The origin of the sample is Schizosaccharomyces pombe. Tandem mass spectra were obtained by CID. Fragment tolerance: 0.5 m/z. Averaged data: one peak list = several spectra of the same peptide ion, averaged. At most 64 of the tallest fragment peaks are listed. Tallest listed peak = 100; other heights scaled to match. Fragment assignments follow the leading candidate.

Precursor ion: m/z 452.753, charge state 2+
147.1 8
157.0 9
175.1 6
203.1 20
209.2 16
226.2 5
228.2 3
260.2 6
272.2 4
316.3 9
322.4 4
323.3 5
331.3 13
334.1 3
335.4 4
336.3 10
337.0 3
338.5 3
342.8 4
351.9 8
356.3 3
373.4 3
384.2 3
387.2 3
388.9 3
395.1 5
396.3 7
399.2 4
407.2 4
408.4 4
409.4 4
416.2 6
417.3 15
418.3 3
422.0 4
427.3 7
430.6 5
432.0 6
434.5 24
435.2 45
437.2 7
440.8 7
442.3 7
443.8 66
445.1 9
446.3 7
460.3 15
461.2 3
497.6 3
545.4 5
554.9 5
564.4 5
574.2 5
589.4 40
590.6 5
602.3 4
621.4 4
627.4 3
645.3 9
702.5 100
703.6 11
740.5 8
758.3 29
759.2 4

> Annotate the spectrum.
147.1  y1
260.2  y2
373.4  y3
460.3  y4
589.4  y5
702.5  y6
203.1  b2
316.3  b3
445.1  b4
645.3  b6
758.3  b7
442.3  y4-H2O
740.5  b7-H2O
175.1  a2
443.8  precursor-H2O(2+)
461.2  y4 isotope
590.6  y5 isotope
703.6  y6 isotope
759.2  b7 isotope

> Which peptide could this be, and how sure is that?
SDLESLLK
Chance of being right: 99%
Other contenders: -

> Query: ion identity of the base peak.
The signal at m/z 702.5 corresponds to y6, namely the last 6 residues (LESLLK), charge 1+.

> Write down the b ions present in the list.
b2, b3, b4, b6 and b7.

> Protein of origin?
DNA repair protein rad50 (rad50, Q9UTJ8), residues 327 to 334.